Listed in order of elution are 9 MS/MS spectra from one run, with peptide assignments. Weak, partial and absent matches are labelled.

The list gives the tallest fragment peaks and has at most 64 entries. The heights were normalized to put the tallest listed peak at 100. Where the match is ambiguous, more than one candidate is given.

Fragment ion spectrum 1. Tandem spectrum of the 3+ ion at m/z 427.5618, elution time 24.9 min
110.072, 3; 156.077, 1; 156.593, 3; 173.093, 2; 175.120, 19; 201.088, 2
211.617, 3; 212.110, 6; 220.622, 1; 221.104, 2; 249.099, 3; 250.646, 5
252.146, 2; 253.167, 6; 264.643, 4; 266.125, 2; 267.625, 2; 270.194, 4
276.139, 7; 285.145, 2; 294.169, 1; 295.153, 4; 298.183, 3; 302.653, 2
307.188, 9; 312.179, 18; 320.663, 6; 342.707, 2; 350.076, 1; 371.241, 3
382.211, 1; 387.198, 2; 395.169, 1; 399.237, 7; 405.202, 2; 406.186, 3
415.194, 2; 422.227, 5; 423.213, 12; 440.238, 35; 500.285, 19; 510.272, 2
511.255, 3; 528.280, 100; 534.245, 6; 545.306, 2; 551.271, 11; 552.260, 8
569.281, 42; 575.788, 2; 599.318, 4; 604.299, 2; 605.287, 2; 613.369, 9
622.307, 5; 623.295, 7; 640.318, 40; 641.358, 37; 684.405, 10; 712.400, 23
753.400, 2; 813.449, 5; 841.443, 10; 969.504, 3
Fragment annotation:
| m/z | ion |
|---|---|
| 175.120 | y1 |
| 312.179 | y2 |
| 156.593 | y2(2+) |
| 440.238 | y3 |
| 220.622 | y3(2+) |
| 569.281 | y4 |
| 285.145 | y4(2+) |
| 712.400 | b6 |
| 841.443 | b7 |
| 969.504 | b8 |
| 294.169 | y2-18 |
| 295.153 | y2-17 |
| 422.227 | y3-18 |
| 423.213 | y3-17 |
| 212.110 | y3-17(2+) |
| 551.271 | y4-18 |
| 552.260 | y4-17 |
| 276.139 | y4-18(2+) |
| 684.405 | a6 |
| 813.449 | a7 |
| 395.169 | internal EQH |
| 110.072 | H immonium |
Peptide: VVERVEEQHR, 25%; alternatively VVERVEEHQR, 10%

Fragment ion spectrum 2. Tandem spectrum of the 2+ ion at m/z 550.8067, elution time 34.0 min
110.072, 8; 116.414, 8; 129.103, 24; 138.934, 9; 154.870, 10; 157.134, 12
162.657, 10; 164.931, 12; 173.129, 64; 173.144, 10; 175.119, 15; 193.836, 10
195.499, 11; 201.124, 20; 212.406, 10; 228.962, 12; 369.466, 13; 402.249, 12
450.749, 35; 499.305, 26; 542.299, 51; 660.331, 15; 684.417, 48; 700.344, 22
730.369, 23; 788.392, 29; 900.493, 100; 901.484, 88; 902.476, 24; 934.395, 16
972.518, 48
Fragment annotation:
| m/z | ion |
|---|---|
| 175.119 | y1 |
| 402.249 | y3 |
| 660.331 | y5 |
| 788.392 | y6 |
| 901.484 | y7 |
| 972.518 | y8 |
| 542.299 | parent-17(2+) |
Peptide: KALQEELNR, 99%
Molecular formula: C46H81N15O16 | Monoisotopic mass: 1099.5986 Da | Backbone bonds with an ion: 6 of 8 | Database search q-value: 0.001 | From protein: ATP synthase-coupling factor 6, mitochondrial (atp-4, O16517) | Order not shown by the fragments: L7-N8

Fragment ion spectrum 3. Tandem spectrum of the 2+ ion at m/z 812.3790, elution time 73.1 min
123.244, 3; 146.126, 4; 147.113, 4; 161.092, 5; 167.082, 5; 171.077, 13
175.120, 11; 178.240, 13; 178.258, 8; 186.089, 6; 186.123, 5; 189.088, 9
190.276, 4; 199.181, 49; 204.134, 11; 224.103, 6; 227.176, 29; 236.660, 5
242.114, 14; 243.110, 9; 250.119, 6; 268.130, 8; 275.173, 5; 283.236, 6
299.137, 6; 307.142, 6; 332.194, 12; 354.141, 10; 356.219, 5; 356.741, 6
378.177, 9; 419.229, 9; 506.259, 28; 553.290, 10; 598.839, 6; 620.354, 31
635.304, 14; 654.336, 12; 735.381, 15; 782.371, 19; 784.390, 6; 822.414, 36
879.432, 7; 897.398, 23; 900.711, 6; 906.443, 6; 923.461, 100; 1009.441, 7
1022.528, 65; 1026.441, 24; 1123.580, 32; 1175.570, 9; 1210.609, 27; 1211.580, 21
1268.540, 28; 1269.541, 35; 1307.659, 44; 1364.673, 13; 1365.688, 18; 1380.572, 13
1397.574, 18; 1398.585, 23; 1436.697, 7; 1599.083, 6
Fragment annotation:
| m/z | ion |
|---|---|
| 147.113 | y1 |
| 1268.540 | y11 |
| 1397.574 | y12 |
| 227.176 | b2 |
| 356.219 | b3 |
| 654.336 | b6-18 |
| 199.181 | a2 |
| 1269.541 | y11 M+1 |
| 1398.585 | y12 M+1 |
Peptide: LLEC(+57.02)GVNMDFSNPK, 35%
Likely also present: STAGPSTVTSDQAFVR (2+, m/z 812.40): y1 175.120, b2 189.088, y5 620.354, y6 735.381, y7 822.414, y8 923.461, y9 1022.528, y10 1123.580, y11 1210.609, y12 1307.659

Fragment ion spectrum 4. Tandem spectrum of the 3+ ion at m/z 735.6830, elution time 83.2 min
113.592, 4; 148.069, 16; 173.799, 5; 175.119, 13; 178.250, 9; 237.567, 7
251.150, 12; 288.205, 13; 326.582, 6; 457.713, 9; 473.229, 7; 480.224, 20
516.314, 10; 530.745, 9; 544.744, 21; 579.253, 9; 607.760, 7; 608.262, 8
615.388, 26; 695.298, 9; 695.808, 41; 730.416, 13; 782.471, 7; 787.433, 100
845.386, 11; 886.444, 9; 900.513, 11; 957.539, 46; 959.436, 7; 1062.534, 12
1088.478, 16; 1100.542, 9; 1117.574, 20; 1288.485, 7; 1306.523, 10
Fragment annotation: no assignments
Peptide: no peptide assigned

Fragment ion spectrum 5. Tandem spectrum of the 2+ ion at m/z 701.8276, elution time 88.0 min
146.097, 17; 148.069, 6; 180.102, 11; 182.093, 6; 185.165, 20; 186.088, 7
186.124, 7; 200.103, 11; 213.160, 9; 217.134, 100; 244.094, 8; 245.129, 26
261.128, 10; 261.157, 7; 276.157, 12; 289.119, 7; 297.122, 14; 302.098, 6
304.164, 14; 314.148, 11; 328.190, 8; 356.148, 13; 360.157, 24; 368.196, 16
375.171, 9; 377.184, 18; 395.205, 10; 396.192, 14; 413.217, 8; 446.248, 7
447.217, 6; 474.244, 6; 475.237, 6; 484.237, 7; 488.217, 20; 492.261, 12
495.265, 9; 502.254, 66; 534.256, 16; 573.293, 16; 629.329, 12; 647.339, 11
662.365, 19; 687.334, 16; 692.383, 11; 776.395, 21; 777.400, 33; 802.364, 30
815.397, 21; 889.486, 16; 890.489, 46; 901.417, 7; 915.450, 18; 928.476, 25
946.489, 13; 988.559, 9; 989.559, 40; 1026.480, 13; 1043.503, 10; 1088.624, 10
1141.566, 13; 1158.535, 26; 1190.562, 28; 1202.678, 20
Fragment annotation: no assignments
Peptide: no peptide assigned
Part of the spectrum fits: QANVVINAVGPYR (2+, m/z 700.89): b2 200.103, b3 314.148, b4 413.217, y6 662.365, y8 889.486, y9 988.559

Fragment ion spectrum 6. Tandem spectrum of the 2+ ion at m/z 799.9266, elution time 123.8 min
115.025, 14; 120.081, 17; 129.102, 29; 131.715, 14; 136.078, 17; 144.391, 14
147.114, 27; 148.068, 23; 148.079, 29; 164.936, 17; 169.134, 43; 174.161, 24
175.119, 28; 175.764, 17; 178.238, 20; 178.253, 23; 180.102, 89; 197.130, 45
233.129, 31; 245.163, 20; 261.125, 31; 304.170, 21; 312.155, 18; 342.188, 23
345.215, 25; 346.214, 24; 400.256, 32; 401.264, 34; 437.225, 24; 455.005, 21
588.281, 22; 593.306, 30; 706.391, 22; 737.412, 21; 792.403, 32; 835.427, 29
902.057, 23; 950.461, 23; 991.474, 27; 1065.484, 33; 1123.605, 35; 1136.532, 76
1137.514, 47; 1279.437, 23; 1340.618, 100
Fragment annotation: no assignments
Peptide: unassigned

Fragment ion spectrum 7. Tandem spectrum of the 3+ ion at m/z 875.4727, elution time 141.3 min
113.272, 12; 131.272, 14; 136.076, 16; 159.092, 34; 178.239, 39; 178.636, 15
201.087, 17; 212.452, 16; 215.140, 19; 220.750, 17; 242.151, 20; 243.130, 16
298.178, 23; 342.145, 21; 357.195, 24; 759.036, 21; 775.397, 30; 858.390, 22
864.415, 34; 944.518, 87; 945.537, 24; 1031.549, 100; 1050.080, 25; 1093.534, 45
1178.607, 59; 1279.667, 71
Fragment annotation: no assignments
Peptide: none found

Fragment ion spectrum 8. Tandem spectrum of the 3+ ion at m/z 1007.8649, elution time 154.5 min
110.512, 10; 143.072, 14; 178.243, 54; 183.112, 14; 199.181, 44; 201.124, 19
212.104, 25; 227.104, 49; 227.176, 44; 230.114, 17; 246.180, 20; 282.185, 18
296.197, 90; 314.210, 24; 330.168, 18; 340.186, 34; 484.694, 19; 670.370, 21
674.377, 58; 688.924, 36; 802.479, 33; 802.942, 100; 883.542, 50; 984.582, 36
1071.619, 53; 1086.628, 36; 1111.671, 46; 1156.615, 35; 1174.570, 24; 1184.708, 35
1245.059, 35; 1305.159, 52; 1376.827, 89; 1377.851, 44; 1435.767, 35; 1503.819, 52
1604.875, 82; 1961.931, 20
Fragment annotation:
| m/z | ion |
|---|---|
| 246.180 | y2 |
| 674.377 | y6 |
| 802.479 | y7 |
| 1086.628 | y10 |
| 1435.767 | y12 |
| 1305.159 | y23(2+) |
| 227.176 | b2 |
| 314.210 | b3 |
| 883.542 | y8-18 |
| 296.197 | b3-18 |
| 199.181 | a2 |
| 330.168 | internal SEL |
| 340.186 | internal PEI |
Peptide: IISVPEIAGVSELYDWYANVKPTTEVK, 90%
Molecular formula: C140H217N31O43 | Monoisotopic mass: 3020.5747 Da | Backbone bonds with an ion: 8 of 26 | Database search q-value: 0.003 | From protein: Probable replication factor A 73 kDa subunit (rpa-1, Q19537) | Order not shown by the fragments: P5-D15, W16-Y17, A18-V20, P22-E25, V26-K27

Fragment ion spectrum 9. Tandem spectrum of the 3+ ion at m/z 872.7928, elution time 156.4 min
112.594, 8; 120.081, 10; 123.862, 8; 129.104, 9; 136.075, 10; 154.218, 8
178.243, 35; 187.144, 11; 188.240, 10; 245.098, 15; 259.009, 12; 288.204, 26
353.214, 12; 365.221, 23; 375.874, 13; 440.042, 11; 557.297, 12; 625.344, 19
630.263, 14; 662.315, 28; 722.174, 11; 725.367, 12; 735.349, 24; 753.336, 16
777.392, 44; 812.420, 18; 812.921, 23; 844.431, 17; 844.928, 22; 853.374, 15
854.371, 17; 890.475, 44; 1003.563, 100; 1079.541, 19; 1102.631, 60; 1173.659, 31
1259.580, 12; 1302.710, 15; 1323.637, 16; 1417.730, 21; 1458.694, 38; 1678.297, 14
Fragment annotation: no assignments
Peptide: no peptide assigned
Part of the spectrum fits: GLGTDEAVLIEILC(+57.02)SR (2+, m/z 873.46): y6 777.392, y7 890.475, y8 1003.563, y9 1102.631, y10 1173.659, y11 1302.710, y12 1417.730

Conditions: The sample under study is from Caenorhabditis elegans. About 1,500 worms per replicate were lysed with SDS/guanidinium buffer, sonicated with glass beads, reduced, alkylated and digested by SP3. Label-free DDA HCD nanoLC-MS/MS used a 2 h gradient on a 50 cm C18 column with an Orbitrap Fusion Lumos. Experimental condition: material: whole body; genotype: wild type; treatment: Escherichia coli OP50 (control); time: 12 h post L4 (young adult); medium: peptone-free medium plates. For digestion, trypsin was used. The fragmentation method was HCD, and the measurements were made on Orbitrap Fusion Lumos.